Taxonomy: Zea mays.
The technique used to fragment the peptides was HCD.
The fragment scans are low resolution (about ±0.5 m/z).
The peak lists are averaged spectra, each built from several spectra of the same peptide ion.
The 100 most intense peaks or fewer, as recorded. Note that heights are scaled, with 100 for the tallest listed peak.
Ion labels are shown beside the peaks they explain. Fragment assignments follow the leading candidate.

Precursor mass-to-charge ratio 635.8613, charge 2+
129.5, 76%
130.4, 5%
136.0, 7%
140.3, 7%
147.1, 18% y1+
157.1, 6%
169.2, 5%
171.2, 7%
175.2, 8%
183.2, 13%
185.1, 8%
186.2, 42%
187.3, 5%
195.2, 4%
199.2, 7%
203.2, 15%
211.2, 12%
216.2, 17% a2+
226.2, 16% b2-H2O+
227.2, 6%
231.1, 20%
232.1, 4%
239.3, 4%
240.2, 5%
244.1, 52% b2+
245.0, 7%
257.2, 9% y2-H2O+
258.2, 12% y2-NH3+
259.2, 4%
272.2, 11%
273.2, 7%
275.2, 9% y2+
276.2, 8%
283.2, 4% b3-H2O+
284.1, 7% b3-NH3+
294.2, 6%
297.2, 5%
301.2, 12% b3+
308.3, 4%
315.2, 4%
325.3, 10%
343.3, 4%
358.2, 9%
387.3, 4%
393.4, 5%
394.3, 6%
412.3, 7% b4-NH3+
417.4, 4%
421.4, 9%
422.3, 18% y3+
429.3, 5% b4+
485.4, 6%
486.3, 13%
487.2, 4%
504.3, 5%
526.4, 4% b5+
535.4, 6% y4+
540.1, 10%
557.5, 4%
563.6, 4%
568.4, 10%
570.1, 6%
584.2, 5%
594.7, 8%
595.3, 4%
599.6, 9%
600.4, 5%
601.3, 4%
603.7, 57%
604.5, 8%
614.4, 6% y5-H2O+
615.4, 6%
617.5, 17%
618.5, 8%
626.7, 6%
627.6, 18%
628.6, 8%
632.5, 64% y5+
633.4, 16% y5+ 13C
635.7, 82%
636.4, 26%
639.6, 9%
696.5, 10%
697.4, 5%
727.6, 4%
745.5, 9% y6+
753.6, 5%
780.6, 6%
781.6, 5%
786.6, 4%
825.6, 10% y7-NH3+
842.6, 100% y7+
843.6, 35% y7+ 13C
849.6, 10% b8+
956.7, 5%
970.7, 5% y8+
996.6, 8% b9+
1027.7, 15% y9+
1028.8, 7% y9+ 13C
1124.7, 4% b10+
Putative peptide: NEGKPLPLFQK
P(correct): 0.99
Not ruled out: -
Formula: C59H95N15O16 | Calculated monoisotopic mass: 1269.7081 Da | Cleavages seen: 9 of 10